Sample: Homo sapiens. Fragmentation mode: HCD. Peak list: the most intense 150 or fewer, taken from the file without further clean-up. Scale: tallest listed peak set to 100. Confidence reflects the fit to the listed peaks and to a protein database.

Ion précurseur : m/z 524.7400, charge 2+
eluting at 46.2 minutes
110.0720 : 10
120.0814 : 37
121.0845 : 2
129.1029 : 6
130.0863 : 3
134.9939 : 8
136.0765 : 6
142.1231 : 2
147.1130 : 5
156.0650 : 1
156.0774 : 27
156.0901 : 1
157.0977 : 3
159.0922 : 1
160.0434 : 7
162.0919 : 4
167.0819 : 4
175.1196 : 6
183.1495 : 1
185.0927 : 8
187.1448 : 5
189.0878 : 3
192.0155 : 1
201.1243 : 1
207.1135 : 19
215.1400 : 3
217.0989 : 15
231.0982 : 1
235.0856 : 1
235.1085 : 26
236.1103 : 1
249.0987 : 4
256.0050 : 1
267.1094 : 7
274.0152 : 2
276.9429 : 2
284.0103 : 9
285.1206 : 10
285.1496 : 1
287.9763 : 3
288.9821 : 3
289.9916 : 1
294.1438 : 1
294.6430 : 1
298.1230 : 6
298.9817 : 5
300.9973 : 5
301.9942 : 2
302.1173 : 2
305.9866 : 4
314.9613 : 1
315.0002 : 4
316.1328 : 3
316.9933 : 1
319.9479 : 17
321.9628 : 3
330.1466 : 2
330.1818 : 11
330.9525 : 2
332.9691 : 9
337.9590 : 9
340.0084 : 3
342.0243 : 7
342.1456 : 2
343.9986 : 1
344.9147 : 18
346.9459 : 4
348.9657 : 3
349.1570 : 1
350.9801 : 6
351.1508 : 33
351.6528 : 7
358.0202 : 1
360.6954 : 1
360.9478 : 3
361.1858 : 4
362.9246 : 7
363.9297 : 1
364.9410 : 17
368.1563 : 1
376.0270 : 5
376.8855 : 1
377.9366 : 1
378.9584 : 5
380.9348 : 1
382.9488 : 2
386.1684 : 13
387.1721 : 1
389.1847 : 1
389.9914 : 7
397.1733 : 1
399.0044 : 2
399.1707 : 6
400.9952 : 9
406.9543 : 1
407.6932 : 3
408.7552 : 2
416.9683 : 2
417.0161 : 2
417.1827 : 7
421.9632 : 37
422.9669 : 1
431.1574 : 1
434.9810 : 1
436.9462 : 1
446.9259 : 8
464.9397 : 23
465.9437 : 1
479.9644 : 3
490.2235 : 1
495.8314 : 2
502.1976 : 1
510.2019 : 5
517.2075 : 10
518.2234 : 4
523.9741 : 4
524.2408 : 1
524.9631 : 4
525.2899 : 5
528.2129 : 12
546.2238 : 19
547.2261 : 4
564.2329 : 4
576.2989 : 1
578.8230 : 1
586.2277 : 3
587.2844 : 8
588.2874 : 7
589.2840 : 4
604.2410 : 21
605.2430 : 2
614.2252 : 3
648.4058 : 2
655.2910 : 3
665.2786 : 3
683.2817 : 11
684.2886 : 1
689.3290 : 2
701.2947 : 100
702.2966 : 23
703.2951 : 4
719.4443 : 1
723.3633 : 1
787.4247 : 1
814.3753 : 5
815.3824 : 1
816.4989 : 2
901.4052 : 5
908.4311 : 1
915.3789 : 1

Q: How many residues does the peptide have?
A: Residues: 9.

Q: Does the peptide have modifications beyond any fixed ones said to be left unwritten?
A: No, none to report.

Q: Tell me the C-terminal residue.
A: Histidine, i.e. H.

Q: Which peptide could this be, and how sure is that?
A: FSIPSMTEH
Estimated confidence: high, 90%

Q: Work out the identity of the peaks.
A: 156.0774 [y1 +H]; 285.1206 [y2 +E]; 386.1684 [y3 +T]; 517.2075 [y4 +M]; 604.2410 [y5 +S]; 701.2947 [y6 +P]; 351.1508 [y6++]; 814.3753 [y7 +I]; 407.6932 [y7++]; 901.4052 [y8 +S]; 235.1085 [b2 +FS]; 267.1094 [y2-H2O]; 368.1563 [y3-H2O]; 586.2277 [y5-H2O]; 683.2817 [y6-H2O]; 342.1456 [y6-H2O++]; 217.0989 [b2-H2O]; 330.1818 [b3-H2O]; 207.1135 [a2]; 157.0977 [int(PS-CO)]; 167.0819 [int(PS-H2O)]; 185.0927 [int(PS)]; 201.1243 [int(SI)]; 231.0982 [int(TE)]; 298.1230 [int(PSM-H2O)]; 316.1328 [int(PSM)]; 417.1827 [int(PSMT)]; 546.2238 [int(PSMTE)]; 110.0720 [H immonium]; 120.0814 [F immonium]; 121.0845 [F immonium iso1]; 236.1103 [b2 iso1]; 351.6528 [y6++ iso1]; 387.1721 [y3 iso1]; 547.2261 [int(PSMTE) iso1]; 605.2430 [y5 iso1]; 684.2886 [y6-H2O iso1]; 702.2966 [y6 iso1]; 703.2951 [y6 iso2]; 815.3824 [y7 iso1]

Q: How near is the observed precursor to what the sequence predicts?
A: Theoretical m/z 524.7420; mass error -3.9 ppm.

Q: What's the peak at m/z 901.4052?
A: m/z 901.4052: y8, the last 8 residues (SIPSMTEH), charge 1+.